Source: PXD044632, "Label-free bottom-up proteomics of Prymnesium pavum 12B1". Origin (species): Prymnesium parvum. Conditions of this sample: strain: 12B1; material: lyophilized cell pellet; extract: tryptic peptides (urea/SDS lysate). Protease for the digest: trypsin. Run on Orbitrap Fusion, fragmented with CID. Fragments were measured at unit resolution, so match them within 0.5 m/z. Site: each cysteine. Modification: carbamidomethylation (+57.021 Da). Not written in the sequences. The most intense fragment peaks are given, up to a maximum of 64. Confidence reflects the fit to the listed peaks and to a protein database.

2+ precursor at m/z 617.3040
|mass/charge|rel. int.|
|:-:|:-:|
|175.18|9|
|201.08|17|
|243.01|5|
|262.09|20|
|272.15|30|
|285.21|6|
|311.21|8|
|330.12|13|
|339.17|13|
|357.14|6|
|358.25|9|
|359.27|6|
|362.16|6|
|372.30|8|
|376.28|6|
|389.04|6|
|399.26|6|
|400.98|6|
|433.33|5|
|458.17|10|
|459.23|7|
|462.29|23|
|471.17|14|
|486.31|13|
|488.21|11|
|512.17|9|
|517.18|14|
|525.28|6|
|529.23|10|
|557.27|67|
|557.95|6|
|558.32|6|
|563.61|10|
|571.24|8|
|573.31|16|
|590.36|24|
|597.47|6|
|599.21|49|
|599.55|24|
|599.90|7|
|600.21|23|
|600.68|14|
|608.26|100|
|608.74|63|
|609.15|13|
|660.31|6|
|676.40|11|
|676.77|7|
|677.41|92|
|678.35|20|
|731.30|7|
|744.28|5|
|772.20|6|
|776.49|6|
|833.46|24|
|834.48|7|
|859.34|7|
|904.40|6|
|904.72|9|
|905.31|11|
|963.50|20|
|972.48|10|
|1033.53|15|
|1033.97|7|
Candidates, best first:
* AEEAGVSQSLSR, 99%
Modified residues: none; Matched intensity: 53%; Source protein: SecA DEAD-like N-terminal domain-containing protein (AB1Y20_003044, A0AB34J9Q0); Measured neutral mass: 1232.593 Da
Ions assigned: [(175.18, "y(1)"), (262.09, "y(2)"), (462.29, "y(4)"), (590.36, "y(5)"), (677.41, "y(6)"), (339.17, "y(6)²⁺"), (776.49, "y(7)"), (833.46, "y(8)"), (904.40, "y(9)"), (1033.53, "y(10)"), (201.08, "b(2)"), (330.12, "b(3)"), (458.17, "b(5)"), (557.27, "b(6)"), (859.34, "b(9)"), (972.48, "b(10)"), (357.14, "y(3)-H2O"), (358.25, "y(3)-NH3"), (573.31, "y(5)-NH3"), (660.31, "y(6)-NH3"), (529.23, "a(6)"), (744.28, "a(8)"), (608.26, "precursor-H2O²⁺"), (678.35, "y(6) M+1"), (834.48, "y(8) M+1")]